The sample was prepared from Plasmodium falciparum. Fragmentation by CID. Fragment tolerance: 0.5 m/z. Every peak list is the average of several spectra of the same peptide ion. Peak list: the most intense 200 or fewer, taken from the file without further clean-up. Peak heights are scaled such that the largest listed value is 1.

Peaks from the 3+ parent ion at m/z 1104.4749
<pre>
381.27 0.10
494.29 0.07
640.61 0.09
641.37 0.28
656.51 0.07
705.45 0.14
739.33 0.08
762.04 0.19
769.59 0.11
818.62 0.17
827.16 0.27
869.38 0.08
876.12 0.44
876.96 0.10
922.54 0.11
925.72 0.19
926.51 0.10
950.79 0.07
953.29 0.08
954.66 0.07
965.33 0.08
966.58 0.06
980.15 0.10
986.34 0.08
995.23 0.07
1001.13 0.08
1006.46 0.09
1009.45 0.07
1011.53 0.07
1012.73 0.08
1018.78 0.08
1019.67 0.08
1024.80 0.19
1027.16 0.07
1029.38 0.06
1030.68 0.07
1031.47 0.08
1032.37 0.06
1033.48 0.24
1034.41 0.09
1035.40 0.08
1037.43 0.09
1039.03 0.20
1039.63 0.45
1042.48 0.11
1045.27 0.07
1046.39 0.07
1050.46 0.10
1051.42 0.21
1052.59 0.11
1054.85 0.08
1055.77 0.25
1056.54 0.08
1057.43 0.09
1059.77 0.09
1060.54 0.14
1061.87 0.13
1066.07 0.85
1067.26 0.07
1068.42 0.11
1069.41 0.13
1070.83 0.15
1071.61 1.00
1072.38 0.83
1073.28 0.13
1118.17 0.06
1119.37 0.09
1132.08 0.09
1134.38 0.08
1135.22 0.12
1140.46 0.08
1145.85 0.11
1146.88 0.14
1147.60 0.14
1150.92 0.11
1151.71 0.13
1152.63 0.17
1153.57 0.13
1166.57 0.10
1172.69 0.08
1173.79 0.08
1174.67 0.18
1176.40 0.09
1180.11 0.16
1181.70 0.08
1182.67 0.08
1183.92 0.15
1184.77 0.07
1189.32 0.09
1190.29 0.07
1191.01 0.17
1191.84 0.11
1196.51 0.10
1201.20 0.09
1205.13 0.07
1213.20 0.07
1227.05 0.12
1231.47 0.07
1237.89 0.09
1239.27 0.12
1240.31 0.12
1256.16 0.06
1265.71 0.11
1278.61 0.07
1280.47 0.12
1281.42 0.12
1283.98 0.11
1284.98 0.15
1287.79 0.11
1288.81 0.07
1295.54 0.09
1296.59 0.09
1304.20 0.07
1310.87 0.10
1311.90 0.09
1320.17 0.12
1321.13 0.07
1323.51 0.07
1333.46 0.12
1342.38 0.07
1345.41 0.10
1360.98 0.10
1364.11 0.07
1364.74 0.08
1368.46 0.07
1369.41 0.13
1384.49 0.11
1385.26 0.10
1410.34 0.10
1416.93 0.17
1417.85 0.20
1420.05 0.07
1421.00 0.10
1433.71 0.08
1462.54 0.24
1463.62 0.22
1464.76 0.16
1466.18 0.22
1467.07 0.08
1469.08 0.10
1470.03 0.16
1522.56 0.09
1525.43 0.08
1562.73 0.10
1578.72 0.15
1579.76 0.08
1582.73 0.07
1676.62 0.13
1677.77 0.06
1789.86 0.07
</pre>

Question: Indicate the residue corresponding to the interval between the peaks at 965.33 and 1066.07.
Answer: The gap equals 100.74 and corresponds to threonine (T), which has a residue mass of 101.05.

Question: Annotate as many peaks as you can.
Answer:
381.27: y3 +SFK
922.54: y8
1051.42: y9 +E
1166.57: y10 +D
1295.54: y11 +E
1462.54: y12 +S[Phospho]
1676.62: y14 +DV
1789.86: y15 +L
739.33: b5
965.33: b7 +PE
1066.07: b8 +T
1280.47: b10 +VD
705.45: b11++ +E
1522.56: b12 +I
818.62: b13++ +L
876.12: b14++ +D
925.72: b15++ +V
1466.18: b24++
1033.48: y9-H2O
656.51: b11-H3PO4++
1304.20: b22-H3PO4++
1360.98: y23++ or b23-H3PO4++
1578.72: y14-H3PO4 or y26-H2O++
1071.61: parent-H3PO4+++
1034.41: y9-H2O M+1
1052.59: y9 M+1
1067.26: b8 M+1
1281.42: b10 M+1
1463.62: y12 M+1
1677.77: y14 M+1

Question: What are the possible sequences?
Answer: HRMS[Phospho]FPETVDEILDVS[Phospho]EDEGEELISFK
Probability: 0.90
Alternative assignments: HRMSFPET[Phospho]VDEILDVS[Phospho]EDEGEELISFK [0.10]
Same sequence; the site is what is uncertain.

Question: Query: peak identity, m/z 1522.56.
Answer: The identity of the m/z 1522.56 peak is b12: the first 12 residues (HRMSFPETVDEI), charge 1+.

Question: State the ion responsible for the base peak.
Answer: Peak m/z 1071.61 -> parent-H3PO4+++: the whole peptide after loss of phosphoric acid.

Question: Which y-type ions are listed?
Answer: y3, y8, y9, y10, y11, y12, y14 and y15.

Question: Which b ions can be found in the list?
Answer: b5, b7, b8, b10, b11, b12, b13, b14, b15 and b24.